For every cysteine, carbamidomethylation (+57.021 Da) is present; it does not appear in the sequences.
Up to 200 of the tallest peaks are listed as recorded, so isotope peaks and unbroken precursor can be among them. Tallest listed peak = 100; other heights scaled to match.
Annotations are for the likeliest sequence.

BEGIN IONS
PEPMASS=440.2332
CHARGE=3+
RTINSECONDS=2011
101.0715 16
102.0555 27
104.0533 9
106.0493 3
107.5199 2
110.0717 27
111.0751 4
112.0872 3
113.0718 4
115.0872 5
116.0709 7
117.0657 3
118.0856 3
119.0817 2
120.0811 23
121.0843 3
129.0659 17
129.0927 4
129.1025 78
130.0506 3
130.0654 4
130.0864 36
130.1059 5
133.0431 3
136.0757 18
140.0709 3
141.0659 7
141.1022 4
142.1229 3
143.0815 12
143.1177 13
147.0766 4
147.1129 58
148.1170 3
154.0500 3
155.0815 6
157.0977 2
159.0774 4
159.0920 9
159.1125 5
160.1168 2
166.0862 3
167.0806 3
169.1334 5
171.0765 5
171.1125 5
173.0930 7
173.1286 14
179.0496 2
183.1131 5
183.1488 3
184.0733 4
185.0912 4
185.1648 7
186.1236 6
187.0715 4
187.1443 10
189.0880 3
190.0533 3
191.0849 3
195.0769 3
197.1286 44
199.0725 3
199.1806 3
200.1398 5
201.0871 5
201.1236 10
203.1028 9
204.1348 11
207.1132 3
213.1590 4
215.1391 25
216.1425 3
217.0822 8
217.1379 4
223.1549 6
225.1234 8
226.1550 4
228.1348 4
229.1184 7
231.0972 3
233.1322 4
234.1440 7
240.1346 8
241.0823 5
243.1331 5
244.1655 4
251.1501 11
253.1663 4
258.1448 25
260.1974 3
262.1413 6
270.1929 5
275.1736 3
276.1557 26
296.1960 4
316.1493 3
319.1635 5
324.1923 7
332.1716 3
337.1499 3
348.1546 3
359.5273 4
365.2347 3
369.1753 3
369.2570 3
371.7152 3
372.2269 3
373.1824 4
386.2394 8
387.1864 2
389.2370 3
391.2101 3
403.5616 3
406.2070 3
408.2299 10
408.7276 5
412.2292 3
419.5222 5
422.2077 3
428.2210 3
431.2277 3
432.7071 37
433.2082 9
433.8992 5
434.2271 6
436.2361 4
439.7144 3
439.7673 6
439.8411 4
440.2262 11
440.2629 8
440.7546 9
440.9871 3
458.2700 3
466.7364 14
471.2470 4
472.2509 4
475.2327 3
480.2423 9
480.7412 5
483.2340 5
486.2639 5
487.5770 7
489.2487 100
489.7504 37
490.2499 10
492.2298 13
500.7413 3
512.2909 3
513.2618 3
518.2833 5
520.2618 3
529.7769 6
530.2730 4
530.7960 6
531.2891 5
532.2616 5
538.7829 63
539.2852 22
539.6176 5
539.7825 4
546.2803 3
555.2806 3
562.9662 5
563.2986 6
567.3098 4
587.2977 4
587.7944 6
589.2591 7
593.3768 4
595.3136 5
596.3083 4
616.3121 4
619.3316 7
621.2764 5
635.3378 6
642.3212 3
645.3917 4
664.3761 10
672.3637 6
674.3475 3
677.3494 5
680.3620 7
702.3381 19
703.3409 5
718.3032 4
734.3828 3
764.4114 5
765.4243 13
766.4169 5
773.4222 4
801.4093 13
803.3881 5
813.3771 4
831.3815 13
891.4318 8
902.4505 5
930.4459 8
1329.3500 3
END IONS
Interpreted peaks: y1 +K = 147.1129; y2 +E = 276.1557; y3^2+ +E = 203.1028; y4 +S = 492.2298; y5 +E = 621.2764; y7^2+ +RS = 432.7071; y8^2+ +L = 489.2487; y9^2+ +V = 538.7829; y9^3+ = 359.5273; b2 +EL = 243.1331; y1-H2O = 129.1025; y1-NH3 = 130.0864; y2-H2O = 258.1448; y3-H2O = 387.1864; y8-H2O^2+ = 480.2423; y9-H2O^2+ = 529.7769; b2-H2O = 225.1234; b3-H2O = 324.1923; b5-H2O = 593.3768; b9-H2O^2+ = 513.2618; a1 = 102.0555; a2 = 215.1391; parent-H2O^3+ = 434.2271; internal RSE = 373.1824; internal LRSE = 486.2639; imm R-NH3 = 112.0872; y1 iso1 = 148.1170; a2 iso1 = 216.1425; y7^2+ iso1 = 433.2082; y8-H2O^2+ iso1 = 480.7412; y8^2+ iso1 = 489.7504; y8^2+ iso2 = 490.2499; y9^2+ iso1 = 539.2852; y9^2+ iso2 = 539.7825
Plausible peptides:
1. ELVLRSESEEK: 0.99
PTMs: none
Formula: C55H95N15O22
Monoisotopic mass: 1317.6776 Da
Precursor error: +0.1 ppm
Bond coverage: 8 of 10
Protein match: Inositol polyphosphate-5-phosphatase A (INPP5A, Q14642)
Residues: 359-369

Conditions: Sample organism: Homo sapiens. Sample details: material: brain; extract: sarkosyl-insoluble fraction; method: label-free LC-MS/MS, Q Exactive Plus. The digesting enzyme was trypsin. Fragmentation was carried out by HCD.